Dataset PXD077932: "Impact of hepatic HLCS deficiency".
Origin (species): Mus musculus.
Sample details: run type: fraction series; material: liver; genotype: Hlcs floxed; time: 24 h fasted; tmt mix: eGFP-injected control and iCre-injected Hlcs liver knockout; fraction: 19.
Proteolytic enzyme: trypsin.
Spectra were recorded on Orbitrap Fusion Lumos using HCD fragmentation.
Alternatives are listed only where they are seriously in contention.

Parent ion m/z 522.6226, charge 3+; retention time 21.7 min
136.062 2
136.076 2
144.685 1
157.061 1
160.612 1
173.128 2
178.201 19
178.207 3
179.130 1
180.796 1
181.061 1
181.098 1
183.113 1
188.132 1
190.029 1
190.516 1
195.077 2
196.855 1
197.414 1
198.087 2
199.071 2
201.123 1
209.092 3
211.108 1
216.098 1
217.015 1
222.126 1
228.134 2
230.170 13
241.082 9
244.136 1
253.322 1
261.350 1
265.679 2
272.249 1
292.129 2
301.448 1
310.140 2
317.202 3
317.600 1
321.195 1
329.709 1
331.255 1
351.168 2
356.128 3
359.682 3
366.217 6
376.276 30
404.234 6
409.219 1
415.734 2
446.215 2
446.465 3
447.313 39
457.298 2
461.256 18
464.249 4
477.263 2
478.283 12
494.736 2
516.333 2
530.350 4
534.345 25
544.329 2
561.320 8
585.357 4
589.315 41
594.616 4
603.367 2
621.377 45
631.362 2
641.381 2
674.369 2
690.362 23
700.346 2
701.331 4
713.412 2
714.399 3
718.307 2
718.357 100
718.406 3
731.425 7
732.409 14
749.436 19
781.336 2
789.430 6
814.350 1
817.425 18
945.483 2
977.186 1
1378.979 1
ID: (tmt)-SSGQEVQSSAK(tmt)
Estimated confidence: almost certain, 99%
Other candidates: nothing close
Molecular formula: C59[13C]8H114N16[15N]2O24
Theoretical neutral mass: 1564.8462 Da
Backbone bonds with an ion: 10 of 10
Source protein: Keratin, type I cytoskeletal 9 (KRT9, P35527)
Organism: Homo sapiens
Cleavage: one end was not made by the enzyme
Residues the ladder does not order: none
Annotated peaks: 198.087 = internal-QS-H2O; 216.098 = internal-QS; 228.134 = internal-VQ; 230.170 = tag ion; 317.202 = b1; 366.217 = y5-H2O(2+); 376.276 = y1; 404.234 = b2; 447.313 = y2; 461.256 = b3; 516.333 = y3-H2O; 534.345 = y3; 561.320 = a4; 589.315 = b4; 603.367 = y4-H2O; 621.377 = y4; 690.362 = a5; 700.346 = b5-H2O; 701.331 = b5-NH3; 718.357 = b5; 731.425 = y5-H2O; 732.409 = y5-NH3; 749.436 = y5; 789.430 = a6; 817.425 = b6; 945.483 = b7